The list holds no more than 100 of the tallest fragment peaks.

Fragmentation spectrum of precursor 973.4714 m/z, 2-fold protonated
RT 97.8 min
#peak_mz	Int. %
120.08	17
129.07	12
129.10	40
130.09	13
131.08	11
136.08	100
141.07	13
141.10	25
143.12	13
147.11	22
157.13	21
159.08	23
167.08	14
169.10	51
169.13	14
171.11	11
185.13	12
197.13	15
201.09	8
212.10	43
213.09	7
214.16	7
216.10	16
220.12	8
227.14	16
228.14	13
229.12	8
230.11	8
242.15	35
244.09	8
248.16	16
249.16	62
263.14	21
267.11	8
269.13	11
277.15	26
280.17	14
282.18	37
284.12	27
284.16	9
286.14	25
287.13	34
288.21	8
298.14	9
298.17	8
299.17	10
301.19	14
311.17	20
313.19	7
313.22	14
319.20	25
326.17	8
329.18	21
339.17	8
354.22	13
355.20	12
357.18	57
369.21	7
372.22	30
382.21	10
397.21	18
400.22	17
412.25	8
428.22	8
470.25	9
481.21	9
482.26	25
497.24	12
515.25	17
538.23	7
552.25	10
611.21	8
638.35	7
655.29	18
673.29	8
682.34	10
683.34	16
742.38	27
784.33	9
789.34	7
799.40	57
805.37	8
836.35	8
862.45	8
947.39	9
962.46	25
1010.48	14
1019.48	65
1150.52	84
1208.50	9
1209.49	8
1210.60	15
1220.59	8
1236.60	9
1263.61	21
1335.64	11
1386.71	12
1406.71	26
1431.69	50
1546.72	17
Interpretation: ASAGLDPAIMGYGPYYATK [99%]
Modified residues: none; Chemical formula: C89H132N20O27S; Calculated mass: 1944.9292 Da; Mass error: -0.5 ppm; Measured neutral mass: 1944.928 Da; Specificity: one end was not made by the enzyme
Annotation: int AG at 129.07, y1-H2O at 129.10, y1-NH3 at 130.09, a2 at 131.08, immonium Y at 136.08, b2-H2O at 141.07, int PA-CO at 141.10, int GL-CO at 143.12, y1 at 147.11, int AI-CO at 157.13, b2 at 159.08, int PA at 169.10, int GL at 171.11, int AI at 185.13, b3-H2O at 212.10, int DP at 213.09, int SAG at 216.10, int LD at 229.12, b3 at 230.11, int AGL at 242.15, y2 at 248.16, b4-H2O at 269.13, int PAI at 282.18, int DPA at 284.12, int GLD at 286.14, b4 at 287.13, y3-H2O at 301.19, y3 at 319.20, int LDP at 326.17, int SAGL at 329.18, int AGLD at 357.18, a5 at 372.22, b5-H2O at 382.21, int LDPA at 397.21, b5 at 400.22, int YGPY at 481.21, y4 at 482.26, b6-H2O at 497.24, b6 at 515.25, b8 at 683.34, y6 at 742.38, y7 at 799.40, y8 at 962.46, y9 at 1019.48, y10 at 1150.52, y11 at 1263.61, y13 at 1431.69, y14 at 1546.72

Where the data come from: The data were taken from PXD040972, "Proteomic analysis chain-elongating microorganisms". Sample details: organism: Clostridium kluyveri-dominated enrichment culture; material: cell pellet; medium: mineral medium. Peptides were produced with trypsin as the protease. Note that the data were acquired on Q Exactive with HCD fragmentation.